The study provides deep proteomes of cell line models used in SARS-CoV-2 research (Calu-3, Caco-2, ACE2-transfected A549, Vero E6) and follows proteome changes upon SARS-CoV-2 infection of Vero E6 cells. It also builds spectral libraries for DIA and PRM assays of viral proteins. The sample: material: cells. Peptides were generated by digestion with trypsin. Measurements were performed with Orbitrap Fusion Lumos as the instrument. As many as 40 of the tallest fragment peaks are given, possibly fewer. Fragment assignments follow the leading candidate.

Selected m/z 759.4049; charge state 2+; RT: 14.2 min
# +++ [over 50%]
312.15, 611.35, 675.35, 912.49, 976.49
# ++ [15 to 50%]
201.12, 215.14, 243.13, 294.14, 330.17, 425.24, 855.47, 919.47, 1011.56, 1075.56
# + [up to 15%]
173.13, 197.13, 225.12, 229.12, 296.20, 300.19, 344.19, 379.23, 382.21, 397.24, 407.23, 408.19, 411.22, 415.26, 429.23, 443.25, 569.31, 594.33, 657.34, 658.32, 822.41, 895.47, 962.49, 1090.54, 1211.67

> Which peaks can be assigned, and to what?
294.14 = y2, 408.19 = y3, 675.35 = y6, 822.41 = y7, 919.47 = y8, 976.49 = y9, 1075.56 = y10, 243.13 = b2, 330.17 = b3, 443.25 = b4, 344.19 = y3-CH4SO, 611.35 = y6-CH4SO, 658.32 = y6-NH3, 855.47 = y8-CH4SO, 912.49 = y9-CH4SO, 1011.56 = y10-CH4SO, 1211.67 = y12-CH4SO, 225.12 = b2-H2O, 312.15 = b3-H2O, 425.24 = b4-H2O, 215.14 = a2, 415.26 = a4, 173.13 = int(LS-CO), 201.12 = int(LS), 300.19 = int(SLV), 382.21 = int(PGLN)

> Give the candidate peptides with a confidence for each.
ELSLVGPFPGLNM(ox)K (prob. 0.99)

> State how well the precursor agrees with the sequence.
Theory gives m/z 759.4053; the error is then -0.5 ppm.

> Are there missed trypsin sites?
Missed sites: 0.

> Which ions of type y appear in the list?
y2, y3, y6, y7, y8, y9 and y10.

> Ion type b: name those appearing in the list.
b2, b3 and b4.